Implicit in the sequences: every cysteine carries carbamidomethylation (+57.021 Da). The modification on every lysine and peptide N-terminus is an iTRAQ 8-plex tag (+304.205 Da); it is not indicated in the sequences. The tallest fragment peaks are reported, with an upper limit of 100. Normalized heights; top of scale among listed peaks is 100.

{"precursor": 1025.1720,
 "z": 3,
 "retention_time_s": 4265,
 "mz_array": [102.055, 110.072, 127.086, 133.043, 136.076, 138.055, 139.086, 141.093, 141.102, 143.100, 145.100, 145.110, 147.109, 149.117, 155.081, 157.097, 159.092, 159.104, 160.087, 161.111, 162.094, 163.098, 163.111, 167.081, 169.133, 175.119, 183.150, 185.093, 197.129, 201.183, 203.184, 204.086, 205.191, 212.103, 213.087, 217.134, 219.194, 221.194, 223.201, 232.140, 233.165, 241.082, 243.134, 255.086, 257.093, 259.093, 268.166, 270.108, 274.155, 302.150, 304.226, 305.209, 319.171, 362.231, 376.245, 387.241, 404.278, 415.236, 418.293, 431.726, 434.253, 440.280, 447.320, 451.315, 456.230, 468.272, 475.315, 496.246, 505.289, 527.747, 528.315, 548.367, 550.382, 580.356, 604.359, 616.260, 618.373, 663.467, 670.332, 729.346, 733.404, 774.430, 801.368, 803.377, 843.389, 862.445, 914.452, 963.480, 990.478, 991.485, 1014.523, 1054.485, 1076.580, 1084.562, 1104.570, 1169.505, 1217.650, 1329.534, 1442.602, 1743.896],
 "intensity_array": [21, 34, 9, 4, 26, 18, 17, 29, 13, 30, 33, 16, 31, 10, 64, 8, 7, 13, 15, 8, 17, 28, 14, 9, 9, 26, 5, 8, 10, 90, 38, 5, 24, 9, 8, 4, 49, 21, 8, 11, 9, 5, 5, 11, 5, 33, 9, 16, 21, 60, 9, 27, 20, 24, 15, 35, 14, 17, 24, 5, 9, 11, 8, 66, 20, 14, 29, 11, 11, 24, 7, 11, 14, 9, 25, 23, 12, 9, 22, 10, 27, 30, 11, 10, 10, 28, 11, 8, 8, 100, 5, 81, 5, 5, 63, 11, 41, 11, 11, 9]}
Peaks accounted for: 175.119 [y1 +R] | 232.140 [y2 +G] | 319.171 [y3 +S] | 160.087 [y3^2+] | 456.230 [y4 +H] | 616.260 [y5 +C] | 729.346 [y6 +L] | 843.389 [y7 +N] | 1054.485 [y9 +PN] | 527.747 [y9^2+] | 1169.505 [y10 +D] | 1329.534 [y11 +C] | 1442.602 [y12 +L] | 362.231 [b1 +G] | 475.315 [b2 +I] | 604.359 [b3 +E] | 733.404 [b4 +E] | 862.445 [b5 +E] | 991.485 [b6 +E] | 1104.570 [b7 +I] | 1217.650 [b8 +L] | 302.150 [y3-NH3] | 447.320 [a2] | 1076.580 [a7] | 268.166 [int LPG] | 528.315 [int PGFIL] | 102.055 [imm(E)] | 110.072 [imm(H)] | 133.043 [imm(C(cam))]
Proposed peptide: GIEEEEILPGFILCDPNNLCHSGR
Match confidence: 0.99
PTMs: only the fixed ones
Elemental formula: C125[13C]7H209N36[15N]O43S2
Monoisotopic mass: 3072.4952 Da
Error: -0.3 ppm
Share of listed intensity explained: 38%
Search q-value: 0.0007
Species: Homo sapiens
Likely interfering peptide: YSDMIVAAIQAEK/2 at m/z 1024.07, with 451.315 [y1] | 580.356 [y2] | 670.332 [b3] | 801.368 [b4] | 914.452 [b5] | 1084.562 [b7]

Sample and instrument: Sample from Homo sapiens. Experimental condition: material: uterosacral ligament connective tissue. Peptides were produced with trypsin as the protease. The instrument in this experiment was Q Exactive.